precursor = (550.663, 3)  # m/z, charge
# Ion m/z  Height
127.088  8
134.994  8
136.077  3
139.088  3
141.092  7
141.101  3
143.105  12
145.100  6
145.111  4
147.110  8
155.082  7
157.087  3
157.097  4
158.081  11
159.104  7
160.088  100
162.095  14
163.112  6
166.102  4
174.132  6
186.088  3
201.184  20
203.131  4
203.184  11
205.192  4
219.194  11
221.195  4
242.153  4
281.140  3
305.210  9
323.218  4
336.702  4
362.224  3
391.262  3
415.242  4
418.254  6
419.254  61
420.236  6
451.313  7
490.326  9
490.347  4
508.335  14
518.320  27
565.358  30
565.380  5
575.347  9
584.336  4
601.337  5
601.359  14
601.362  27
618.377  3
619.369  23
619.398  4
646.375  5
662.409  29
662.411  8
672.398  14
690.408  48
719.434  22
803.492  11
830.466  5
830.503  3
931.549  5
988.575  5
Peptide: [iTRAQ8plex]-NVTAIQGPGGK[iTRAQ8plex]
Estimated confidence: 99%
Modifications: an iTRAQ 8-plex tag on the N-terminus and an iTRAQ 8-plex tag on K11 | Calculated mass: 1648.9722 Da | Bonds covered: 10 of 10 | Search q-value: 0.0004 | Protein: Isocitrate dehydrogenase [NAD] subunit alpha, mitochondrial (Idh3a, Q9D6R2) | Protein positions: 67-77 | Organism: Mus musculus
Fragment annotation: 127.088 int. GP-CO | 155.082 int. GP | 186.088 int. QG | 305.210 tag ion | 391.262 a1 | 419.254 b1 | 451.313 y1 | 490.326 a2 | 508.335 y2 | 518.320 b2 | 565.358 y3 | 601.362 b3-H2O | 619.369 b3 | 662.411 y4 | 672.398 b4-H2O | 690.408 b4 | 719.434 y5 | 803.492 b5 | 830.466 y6-NH3 | 931.549 b6 | 988.575 b7

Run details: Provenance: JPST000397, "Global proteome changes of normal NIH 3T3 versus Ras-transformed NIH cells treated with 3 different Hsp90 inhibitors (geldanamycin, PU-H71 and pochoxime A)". Sample from Mus musculus. Recorded for this sample: material: cultured fibroblast cells; time: 24 h treatment; medium: DMEM with 10% fetal bovine serum; mixed in run: normal NIH-3T3 and Ras-transformed NIH-3T3 cells treated with vehicle (DMSO), geldanamycin, PU-H71 or pochoxime A. The proteins were cleaved with trypsin. The mass spectrometer used for acquisition was TripleTOF 5600.